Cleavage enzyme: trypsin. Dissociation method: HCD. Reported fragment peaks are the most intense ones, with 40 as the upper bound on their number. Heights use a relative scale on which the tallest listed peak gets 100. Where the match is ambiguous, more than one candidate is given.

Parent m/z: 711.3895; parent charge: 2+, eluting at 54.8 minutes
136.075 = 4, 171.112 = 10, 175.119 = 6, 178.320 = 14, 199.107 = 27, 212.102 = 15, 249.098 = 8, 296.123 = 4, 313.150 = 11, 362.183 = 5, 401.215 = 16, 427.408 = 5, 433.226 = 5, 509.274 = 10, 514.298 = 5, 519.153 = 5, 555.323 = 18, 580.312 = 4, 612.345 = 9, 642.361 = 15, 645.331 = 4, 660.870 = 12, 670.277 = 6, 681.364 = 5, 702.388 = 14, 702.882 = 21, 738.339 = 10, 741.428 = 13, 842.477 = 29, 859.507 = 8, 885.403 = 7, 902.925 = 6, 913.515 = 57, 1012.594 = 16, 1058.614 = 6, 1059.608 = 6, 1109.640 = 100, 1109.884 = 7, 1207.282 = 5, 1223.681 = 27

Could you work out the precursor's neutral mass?
The m/z less the proton mass (1.00728), all multiplied by 2, is 1420.764 Da.

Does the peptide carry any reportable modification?
Nope.

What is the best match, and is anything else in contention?
TPNPVATVQLPER
Est. probability: 0.99

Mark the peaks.
171.112 (a2), 175.119 (y1), 199.107 (b2), 212.102 (PN internal), 296.123 (b3-NH3), 313.150 (b3), 401.215 (y3), 509.274 (b5), 514.298 (y4), 555.323 (y10^2), 580.312 (b6), 612.345 (y11^2), 642.361 (y5), 660.870 (y12^2), 681.364 (b7), 702.388 (precursor-H2O^2), 702.882 (precursor-NH3^2), 741.428 (y6), 842.477 (y7), 913.515 (y8), 1012.594 (y9), 1109.640 (y10), 1223.681 (y11)

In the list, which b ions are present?
b2, b3, b5, b6 and b7.

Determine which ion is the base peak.
Ion: y10. m/z: 1109.640. Corresponds to the last 10 residues (PVATVQLPER), charge 1+.

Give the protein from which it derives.
PolyA+ RNA export (AAT19DRAFT_8720, A0A2T0AI38, Rhodotorula toruloides), residues 200 to 212; number of other genes with the same peptide: 2.